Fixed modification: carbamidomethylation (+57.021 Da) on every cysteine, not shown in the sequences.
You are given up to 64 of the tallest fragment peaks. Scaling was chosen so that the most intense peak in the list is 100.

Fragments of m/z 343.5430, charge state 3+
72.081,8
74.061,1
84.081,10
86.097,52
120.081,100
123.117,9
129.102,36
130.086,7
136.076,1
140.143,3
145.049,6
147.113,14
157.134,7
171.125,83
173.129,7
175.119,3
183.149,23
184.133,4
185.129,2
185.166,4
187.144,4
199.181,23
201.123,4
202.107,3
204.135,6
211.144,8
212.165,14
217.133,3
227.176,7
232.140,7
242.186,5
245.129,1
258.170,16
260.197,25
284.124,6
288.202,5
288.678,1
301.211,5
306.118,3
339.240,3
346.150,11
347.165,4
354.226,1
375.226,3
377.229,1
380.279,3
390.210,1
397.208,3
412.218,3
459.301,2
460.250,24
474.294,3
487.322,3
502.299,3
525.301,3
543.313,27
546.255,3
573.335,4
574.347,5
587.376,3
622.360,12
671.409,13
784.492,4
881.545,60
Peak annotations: 147.11 -> y1, 74.06 -> y1^2+, 260.20 -> y2, 375.23 -> y3, 543.31 -> y5, 671.41 -> y6, 784.49 -> y7, 881.55 -> y8, 245.13 -> b2, 129.10 -> y1-H2O, 130.09 -> y1-NH3, 242.19 -> y2-H2O, 525.30 -> y5-H2O, 217.13 -> a2, 183.15 -> internal PI-CO, 211.14 -> internal PI, 284.12 -> internal PAD, 339.24 -> internal PIK, 397.21 -> internal PADL, 412.22 -> internal KPAD, 622.36 -> internal PIKPAD, 84.08 -> imm(K-NH3), 86.10 -> imm(L/I), 120.08 -> imm(F)
Interpretation: FPIKPADLK [almost certain]
Modified residues: none
Formula: C50H81N11O12
Calculated mass: 1027.6066 Da
Cleavages seen: 7 of 8
Residues the ladder does not order: P5-A6

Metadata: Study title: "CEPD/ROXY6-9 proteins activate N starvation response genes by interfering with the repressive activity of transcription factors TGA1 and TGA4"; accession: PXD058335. The sample was prepared from Arabidopsis thaliana. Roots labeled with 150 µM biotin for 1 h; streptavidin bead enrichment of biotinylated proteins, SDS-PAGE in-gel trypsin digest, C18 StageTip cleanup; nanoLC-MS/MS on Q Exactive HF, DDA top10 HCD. The sample: strain: Col-0; material: root; treatment: biotin 150 µM, 1 h; extract: streptavidin pull-down of biotinylated proteins. Cleaved with trypsin. The instrument was Q Exactive HF. Fragments with a clear isotope pattern were recalculated as singly charged ions.